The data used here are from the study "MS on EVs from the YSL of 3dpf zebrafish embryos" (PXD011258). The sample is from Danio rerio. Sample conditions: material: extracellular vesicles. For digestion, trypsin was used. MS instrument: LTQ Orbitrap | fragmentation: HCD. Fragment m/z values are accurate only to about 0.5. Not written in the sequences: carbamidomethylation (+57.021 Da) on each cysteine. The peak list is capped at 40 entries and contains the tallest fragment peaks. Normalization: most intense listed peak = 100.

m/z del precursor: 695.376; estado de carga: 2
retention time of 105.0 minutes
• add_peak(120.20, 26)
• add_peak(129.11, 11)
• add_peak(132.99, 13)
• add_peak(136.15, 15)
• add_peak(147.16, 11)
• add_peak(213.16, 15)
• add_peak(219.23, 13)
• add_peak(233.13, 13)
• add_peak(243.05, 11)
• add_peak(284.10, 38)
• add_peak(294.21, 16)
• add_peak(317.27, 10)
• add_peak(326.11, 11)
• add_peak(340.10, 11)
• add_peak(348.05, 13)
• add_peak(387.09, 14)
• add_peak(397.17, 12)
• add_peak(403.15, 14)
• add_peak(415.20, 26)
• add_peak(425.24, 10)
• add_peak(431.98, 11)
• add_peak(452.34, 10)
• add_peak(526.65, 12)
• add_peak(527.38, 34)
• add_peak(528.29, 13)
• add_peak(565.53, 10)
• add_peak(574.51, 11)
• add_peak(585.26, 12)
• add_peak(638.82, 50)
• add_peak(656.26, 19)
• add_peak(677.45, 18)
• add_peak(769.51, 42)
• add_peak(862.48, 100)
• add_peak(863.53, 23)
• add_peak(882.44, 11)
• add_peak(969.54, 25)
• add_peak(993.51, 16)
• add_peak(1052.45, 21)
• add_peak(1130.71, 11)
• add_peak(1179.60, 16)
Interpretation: IPDAMPLSSAIFK
Confidence: 99%
Mods: none
Chemical formula: C64H104N14O18S
Bonds covered: 7 of 12
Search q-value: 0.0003
Source protein: Ryanodine receptor 3 isoform X1 (ryr3, A0A8M3ALN1)
Protein's organism: Danio rerio
Observed mass: 1388.737 Da
Order not shown by the fragments: P6-I11
Peak assignments:
ion	m/z
y8+	862.48
y12++	638.82
imm F	120.20
y8+ 13C	863.53
y11+	1179.60
y9+	993.51
y2+	294.21
b5+	528.29
b4+	397.17
b3+	326.11
y8++	431.98
y1+	147.16
y1-H2O+	129.11